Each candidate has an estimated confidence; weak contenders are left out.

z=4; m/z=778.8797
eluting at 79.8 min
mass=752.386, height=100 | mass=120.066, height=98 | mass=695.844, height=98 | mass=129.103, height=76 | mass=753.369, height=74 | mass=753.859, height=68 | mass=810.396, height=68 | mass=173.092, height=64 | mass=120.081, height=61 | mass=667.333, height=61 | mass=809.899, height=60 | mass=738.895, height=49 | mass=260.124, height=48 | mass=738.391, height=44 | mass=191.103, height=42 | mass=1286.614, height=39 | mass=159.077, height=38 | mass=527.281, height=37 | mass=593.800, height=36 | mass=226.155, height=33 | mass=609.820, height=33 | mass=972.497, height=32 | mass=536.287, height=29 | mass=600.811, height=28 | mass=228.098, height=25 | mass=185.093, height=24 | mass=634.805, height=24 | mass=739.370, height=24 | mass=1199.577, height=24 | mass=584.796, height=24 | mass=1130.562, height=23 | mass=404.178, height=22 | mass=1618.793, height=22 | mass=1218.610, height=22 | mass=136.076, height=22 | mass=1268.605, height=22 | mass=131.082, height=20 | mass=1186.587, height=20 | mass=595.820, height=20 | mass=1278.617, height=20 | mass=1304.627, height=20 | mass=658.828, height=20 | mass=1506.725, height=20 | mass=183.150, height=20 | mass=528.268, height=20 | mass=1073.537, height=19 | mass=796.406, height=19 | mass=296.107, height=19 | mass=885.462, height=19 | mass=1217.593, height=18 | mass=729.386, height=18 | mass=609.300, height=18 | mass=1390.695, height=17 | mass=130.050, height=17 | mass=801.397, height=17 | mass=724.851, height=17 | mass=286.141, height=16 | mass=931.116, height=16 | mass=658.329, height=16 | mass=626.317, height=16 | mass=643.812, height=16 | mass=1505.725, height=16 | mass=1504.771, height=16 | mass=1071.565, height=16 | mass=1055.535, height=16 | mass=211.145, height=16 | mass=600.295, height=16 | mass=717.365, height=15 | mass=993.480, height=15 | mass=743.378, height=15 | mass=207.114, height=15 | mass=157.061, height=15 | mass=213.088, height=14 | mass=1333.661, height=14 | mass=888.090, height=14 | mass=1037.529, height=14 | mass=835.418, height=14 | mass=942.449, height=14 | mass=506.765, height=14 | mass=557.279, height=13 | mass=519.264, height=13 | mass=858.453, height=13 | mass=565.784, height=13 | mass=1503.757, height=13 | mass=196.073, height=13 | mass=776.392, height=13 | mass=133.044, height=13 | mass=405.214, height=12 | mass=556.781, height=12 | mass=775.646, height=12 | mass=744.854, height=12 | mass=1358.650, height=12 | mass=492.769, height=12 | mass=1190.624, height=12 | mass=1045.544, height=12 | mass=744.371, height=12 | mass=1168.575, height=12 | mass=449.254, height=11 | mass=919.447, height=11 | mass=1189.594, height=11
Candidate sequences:
- DPKPRSMISSSFN[Deamidated]GLPLSRPNYGSTGSSAT, probability 0.90
Calculated mass: 3111.4931 Da
Explained intensity: 31%
Backbone bonds with an ion: 8 of 29
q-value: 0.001
Protein match: Uncharacterized protein LOC113506491 (LOC113506491, A0A7E5WXW0)
Protein's organism: Trichoplusia ni
Neutral mass: 3111.490 Da
Residues the ladder does not order: D1-P2, K3-S9, G14-L15, P16-S28
Assigned peaks: 120.066 is y1, 120.081 is imm. F, 136.076 is imm. Y, 173.092 is y2-H2O, 185.093 is a2, 191.103 is y2, 213.088 is b2, 260.124 is y3-H2O, 286.141 is int. N[Deamidated]GL, 404.178 is y5-H2O, 506.765 is b9²⁺, 584.796 is b11-H2O²⁺, 593.800 is b11²⁺, 658.329 is b12-H2O²⁺, 658.828 is b12-H2O²⁺ M+1, 667.333 is b12²⁺, 724.851 is b13²⁺, 809.899 is b15²⁺, 810.396 is b15²⁺ M+1, 1168.575 is b11-H2O, 1186.587 is b11, 1333.661 is b12, 1618.793 is b15

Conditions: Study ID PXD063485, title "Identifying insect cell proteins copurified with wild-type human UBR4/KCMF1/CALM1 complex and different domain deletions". The sample was sourced from Trichoplusia ni. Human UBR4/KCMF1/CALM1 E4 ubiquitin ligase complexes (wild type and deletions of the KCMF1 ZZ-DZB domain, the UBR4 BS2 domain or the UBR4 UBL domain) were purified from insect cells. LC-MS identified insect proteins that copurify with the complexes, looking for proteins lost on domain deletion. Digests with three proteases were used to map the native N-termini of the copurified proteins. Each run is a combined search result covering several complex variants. Experimental condition: strain: High Five cells; material: purified recombinant human UBR4/KCMF1/CALM1 complex with copurified insect proteins; extract: HisTrap affinity and size-exclusion purification. Enzyme used for proteolysis: Asp-N. The instrument was Orbitrap Exploris 480, and the fragmentation method was HCD.